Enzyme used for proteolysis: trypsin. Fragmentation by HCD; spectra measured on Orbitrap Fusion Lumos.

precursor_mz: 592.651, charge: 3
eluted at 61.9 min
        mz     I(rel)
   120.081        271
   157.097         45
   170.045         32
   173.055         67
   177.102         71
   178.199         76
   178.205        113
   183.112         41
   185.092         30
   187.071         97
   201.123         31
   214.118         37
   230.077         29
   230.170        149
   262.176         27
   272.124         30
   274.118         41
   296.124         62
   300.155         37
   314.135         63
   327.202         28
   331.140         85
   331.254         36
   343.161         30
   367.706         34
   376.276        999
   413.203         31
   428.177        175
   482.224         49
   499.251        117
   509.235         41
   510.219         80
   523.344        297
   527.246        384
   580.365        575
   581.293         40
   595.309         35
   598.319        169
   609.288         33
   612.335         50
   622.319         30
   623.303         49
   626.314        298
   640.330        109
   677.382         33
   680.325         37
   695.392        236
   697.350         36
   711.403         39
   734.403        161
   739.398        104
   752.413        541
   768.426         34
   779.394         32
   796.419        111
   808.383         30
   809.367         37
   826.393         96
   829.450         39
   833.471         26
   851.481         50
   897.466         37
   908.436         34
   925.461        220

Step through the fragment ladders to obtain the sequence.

The 3+ precursor at m/z 592.651 corresponds to a neutral mass of 1774.931 Da.

y series (read from the C-terminus; start 19.018, water plus a proton):
y1 376.276: +357.258 = K(+229.16)
y2 523.344: +147.068 = F
y3 580.365: +57.021 = G
y4 695.392: +115.027 = D
y5 752.413: +57.021 = G
y6 851.481: +99.068 = V
Going from the last y ion to the whole peptide (MH+): 924.46 = a gap (residues unknown)

b ladder (N-terminus first), start = proton (1.007):
b? 413.203: +412.196 = a gap (residues unknown)
b? 527.246: +114.043 = N
b? 626.314: +99.068 = V
b? 739.398: +113.084 = L/I
b? 796.419: +57.021 = G
b? 925.461: +129.042 = E

Combined: [gap 412.196]NVLGEVGDGFK(+229.16). These steps give only the mass of each gap. L stands for leucine or isoleucine, which have the same mass.

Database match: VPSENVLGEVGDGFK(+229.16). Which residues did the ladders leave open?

VPSE accounts for the 412.196 gap (calc. 412.196).
Peptide mass: 1774.930 Da (calculated).

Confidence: 99%
Assignments:
imm F 120.081
int VG 157.097
int GD 173.055
int PS 185.092
int GE 187.071
int NV 214.118
int GDG 230.077
tag ion 230.170
y_2^2 262.176
int VGD 272.124
int PSE-18 296.124
int LGE 300.155
int PSE 314.135
int NVL 327.202
int ENV 343.161
y_5-18^2 367.706
y_1 376.276
b_4 413.203
int PSEN 428.177
a_5 499.251
b_5-18 509.235
b_5-17 510.219
y_2 523.344
b_5 527.246
y_3 580.365
a_6 598.319
b_6-17 609.288
b_6 626.314
int PSENVL 640.330
y_4-18 677.382
y_4 695.392
a_7 711.403
y_5-18 734.403
b_7 739.398
y_5 752.413
a_8 768.426
b_8-17 779.394
b_8 796.419
y_6-18 833.471
y_6 851.481
a_9 897.466
b_9-17 908.436
b_9 925.461